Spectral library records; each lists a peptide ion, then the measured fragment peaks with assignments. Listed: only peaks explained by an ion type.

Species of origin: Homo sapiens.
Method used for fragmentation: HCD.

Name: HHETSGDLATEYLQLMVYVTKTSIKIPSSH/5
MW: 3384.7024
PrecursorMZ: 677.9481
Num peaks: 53
110.071 14 imm. H
136.076 37 imm. Y
156.076 19 y(1)
201.123 7 int(VT)
203.102 16 int(ET-CO)
230.150 7 int(TK)
231.097 26 int(ET)
235.144 8 int(VY-CO)
242.149 15 int(LQ)
243.109 9 y(2)
249.159 16 int(YL-CO)
263.139 7 int(VY)
265.117 8 int(EY-CO)
275.125 20 b(2)
277.154 8 int(YL)
293.113 7 int(EY)
382.651 54 b(7)^2
394.159 19 int(TEY)
405.213 11 int(YLQ)
427.193 80 y(4)
439.193 36 b(8)^2
474.711 22 b(9)^2
516.231 22 b(10)-H2O^2
525.236 8 b(10)^2
540.275 14 y(5)
580.751 19 b(11)-H2O^2
589.756 8 b(11)^2
599.842 12 y(11)^2
649.374 17 y(12)^2
662.280 16 b(12)-H2O^2
668.372 12 y(6)
682.386 7 y(18)^3
682.719 9 y(18)^3+i
718.828 8 b(13)-H2O^2
730.908 40 y(13)^2
736.741 13 y(19)^3
746.282 6 b(7)-H2O
764.294 100 b(7)
780.438 29 y(14)^2
782.853 17 b(14)-H2O^2
839.394 14 b(15)-H2O^2
845.961 35 y(15)^2
868.490 8 y(8)
877.376 31 b(8)
902.506 36 y(16)^2
948.411 22 b(9)
958.023 10 y(17)-NH3^2
966.535 29 y(17)^2
969.536 15 y(9)
1023.075 16 y(18)^2
1104.606 13 y(19)^2
1178.500 7 b(11)
1198.674 8 y(11)
Confidence in the match: 0.99

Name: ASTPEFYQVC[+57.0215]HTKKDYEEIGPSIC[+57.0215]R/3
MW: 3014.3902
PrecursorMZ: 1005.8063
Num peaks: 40
159.076 10 b(2)
175.119 21 y(1)
199.108 27 int(TP)
227.103 54 int(PE)
242.114 37 b(3)-H2O
244.130 8 int(KD)
310.140 18 int(TPE-H2O)
328.151 12 int(TPE)
374.171 31 int(PEF)
439.199 7 int(FYQ)
537.236 7 int(PEFY)
632.318 35 y(5)
665.296 12 int(PEFYQ)
672.316 7 y(6)-NH3
689.340 84 y(6)
802.424 41 y(7)
848.423 8 y(14)^2
919.433 26 y(22)^3
931.466 33 y(8)
996.962 21 y(16)^2
1046.501 21 y(17)^2
1060.511 21 y(9)
1102.022 25 y(18)-NH3^2
1110.528 12 y(18)^2
1111.034 23 y(18)^2+i
1192.063 39 y(19)^2
1223.571 26 y(10)
1257.092 9 y(20)-NH3^2
1265.597 28 y(20)^2
1266.098 63 y(20)^2+i
1321.610 14 y(21)-NH3^2
1330.112 17 y(21)^2
1338.600 38 y(11)
1369.641 7 y(22)-H2O^2
1378.643 51 y(22)^2
1379.145 100 y(22)^2+i
1466.693 30 y(12)
1594.789 16 y(13)
1695.839 15 y(14)
1992.917 7 y(16)
Confidence in the match: 0.99

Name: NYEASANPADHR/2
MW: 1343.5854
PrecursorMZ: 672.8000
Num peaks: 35
110.071 6 imm. H
136.075 23 imm. Y
175.119 19 y(1)
250.118 83 a(2)
261.086 14 b(2)-NH3
278.113 50 b(2)
293.113 5 int(YE)
312.177 100 y(2)
364.150 4 int(YEA)
389.147 5 b(3)-H2O
390.128 10 b(3)-NH3
407.155 45 b(3)
427.203 5 y(3)
434.207 4 y(8)^2
461.166 6 b(4)-NH3
469.725 4 y(9)^2
478.192 8 b(4)
525.241 6 y(10)-H2O^2
534.246 9 y(10)^2
547.215 5 b(5)-H2O
577.284 5 y(5)-H2O
595.294 62 y(5)
615.780 8 y(11)^2
618.250 4 b(6)-H2O
663.797 4 precursor-H2O^2
664.284 8 precursor-NH3^2
692.314 4 y(6)-NH3
709.329 30 y(6)
780.372 28 y(7)
867.403 54 y(8)
920.440 4 y(9)-H2O
921.422 4 y(9)-NH3
938.442 60 y(9)
1049.475 9 y(10)-H2O
1067.484 46 y(10)
Confidence in the match: 0.99

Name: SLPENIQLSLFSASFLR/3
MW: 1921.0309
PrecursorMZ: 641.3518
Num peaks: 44
120.081 58 imm. F
173.129 95 a(2)
175.119 22 y(1)
183.113 7 b(2)-H2O
199.108 7 int(PE-CO)
201.124 25 b(2)
207.114 9 int(FS-CO)
217.098 6 int(FS-H2O)
227.103 16 int(PE)
233.165 7 int(LF-CO)
235.108 8 int(FS)
242.150 5 int(IQ)
261.160 4 int(LF)
271.176 7 y(2)-NH3
288.204 7 y(2)
330.181 4 int(SLF-H2O)
341.146 38 int(PEN)
348.192 6 int(SLF)
356.193 5 int(NIQ)
409.208 4 b(4)-H2O
435.273 15 y(3)
454.231 24 int(LPEN)
522.305 49 y(4)
523.250 5 b(5)-H2O
582.290 27 int(PENIQ)
593.342 50 y(5)
636.339 13 b(6)-H2O
654.351 5 b(6)
662.365 7 y(6)-H2O
680.374 100 y(6)
695.374 11 int(PENIQL)
764.396 21 b(7)-H2O
765.387 16 b(7)-NH3
782.408 8 b(7)
809.433 11 y(7)-H2O
827.443 78 y(7)
877.480 8 b(8)-H2O
878.478 9 b(8)-H2O+i
895.487 4 b(8)
940.530 13 y(8)
1009.543 4 y(9)-H2O
1027.561 18 y(9)
1140.643 9 y(10)
1268.701 6 y(11)
Confidence in the match: 0.99